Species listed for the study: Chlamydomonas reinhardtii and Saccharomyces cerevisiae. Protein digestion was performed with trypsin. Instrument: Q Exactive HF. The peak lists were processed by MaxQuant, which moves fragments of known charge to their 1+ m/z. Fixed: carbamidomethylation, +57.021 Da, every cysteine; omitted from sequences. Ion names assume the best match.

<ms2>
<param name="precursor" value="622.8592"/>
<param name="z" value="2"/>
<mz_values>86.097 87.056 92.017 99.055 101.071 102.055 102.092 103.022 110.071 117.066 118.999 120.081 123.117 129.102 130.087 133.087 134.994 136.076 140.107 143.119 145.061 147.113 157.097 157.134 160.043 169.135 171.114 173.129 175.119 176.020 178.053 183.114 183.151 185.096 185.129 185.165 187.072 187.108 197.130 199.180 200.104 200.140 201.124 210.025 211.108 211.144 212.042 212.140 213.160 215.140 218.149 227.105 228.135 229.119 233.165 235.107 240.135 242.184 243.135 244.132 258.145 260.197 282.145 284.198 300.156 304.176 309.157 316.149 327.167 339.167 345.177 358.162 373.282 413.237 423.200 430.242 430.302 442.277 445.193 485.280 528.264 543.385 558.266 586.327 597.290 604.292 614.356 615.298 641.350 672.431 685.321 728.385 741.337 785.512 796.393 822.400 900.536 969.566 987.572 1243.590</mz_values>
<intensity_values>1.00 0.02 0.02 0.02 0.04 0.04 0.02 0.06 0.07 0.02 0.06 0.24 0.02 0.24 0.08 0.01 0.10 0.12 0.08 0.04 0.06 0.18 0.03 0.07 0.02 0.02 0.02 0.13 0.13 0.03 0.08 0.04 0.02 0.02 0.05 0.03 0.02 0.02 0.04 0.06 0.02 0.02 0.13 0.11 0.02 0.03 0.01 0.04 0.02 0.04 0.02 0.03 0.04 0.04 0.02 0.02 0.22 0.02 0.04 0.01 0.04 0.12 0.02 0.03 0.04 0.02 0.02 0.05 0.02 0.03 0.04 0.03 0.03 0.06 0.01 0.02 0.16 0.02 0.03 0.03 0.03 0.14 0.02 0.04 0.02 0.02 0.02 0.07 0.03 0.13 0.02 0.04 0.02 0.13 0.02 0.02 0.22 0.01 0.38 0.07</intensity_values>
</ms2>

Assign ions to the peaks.
147.113 (y1) | 260.197 (y2) | 373.282 (y3) | 430.302 (y4) | 987.572 (y9) | 145.061 (b1) | 258.145 (b2) | 728.385 (b6) | 129.102 (y1-H2O) | 130.087 (y1-NH3) | 242.184 (y2-H2O) | 969.566 (y9-H2O) | 485.280 (y9-H2O^2+) | 240.135 (b2-H2O) | 117.066 (a1) | 284.198 (GIL internal) | 358.162 (VEE internal) | 445.193 (VEES internal) | 86.097 (immonium L/I) | 102.055 (immonium E)

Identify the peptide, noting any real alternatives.
(carb)-TIIVEESGILK (confidence 0.85); or something unlisted (confidence 0.15)

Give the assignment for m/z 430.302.
For m/z 430.302, the assignment is y4: the last 4 residues (GILK), charge 1+.

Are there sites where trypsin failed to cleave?
There are none.

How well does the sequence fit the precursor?
The m/z should be 622.8585 in theory, so the error is +1.2 ppm.

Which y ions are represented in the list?
y1, y2, y3, y4 and y9.